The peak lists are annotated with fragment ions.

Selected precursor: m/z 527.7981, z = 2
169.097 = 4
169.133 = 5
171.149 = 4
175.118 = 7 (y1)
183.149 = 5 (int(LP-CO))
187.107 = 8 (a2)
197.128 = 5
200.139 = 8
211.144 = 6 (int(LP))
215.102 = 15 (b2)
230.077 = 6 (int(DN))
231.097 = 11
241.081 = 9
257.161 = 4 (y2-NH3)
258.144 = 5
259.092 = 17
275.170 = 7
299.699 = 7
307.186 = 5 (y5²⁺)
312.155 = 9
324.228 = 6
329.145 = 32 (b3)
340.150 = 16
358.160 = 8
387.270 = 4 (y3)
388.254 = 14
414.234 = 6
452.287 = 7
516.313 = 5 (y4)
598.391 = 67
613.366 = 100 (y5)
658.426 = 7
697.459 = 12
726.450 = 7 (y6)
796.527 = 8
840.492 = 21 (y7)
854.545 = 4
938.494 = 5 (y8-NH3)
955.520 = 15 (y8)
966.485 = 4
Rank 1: VDNLPEIVR
Confidence in the match: secure
Modified residues: none
Monoisotopic mass: 1053.5819 Da
Mass error: -0.2 ppm
Intensity explained: 49%
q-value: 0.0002

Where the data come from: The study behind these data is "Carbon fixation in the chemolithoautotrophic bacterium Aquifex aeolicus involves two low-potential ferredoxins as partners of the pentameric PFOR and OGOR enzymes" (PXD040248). Origin (species): Aquifex aeolicus. Recorded for this sample: strain: VF5; material: cells; medium: SME mineral medium with thiosulfate under H2/CO2; time: late exponential phase; extract: total protein extract (5% SDS), S-Trap digestion. Enzymatic digestion was performed using trypsin. Fragment spectra were generated by HCD and measured on Q Exactive.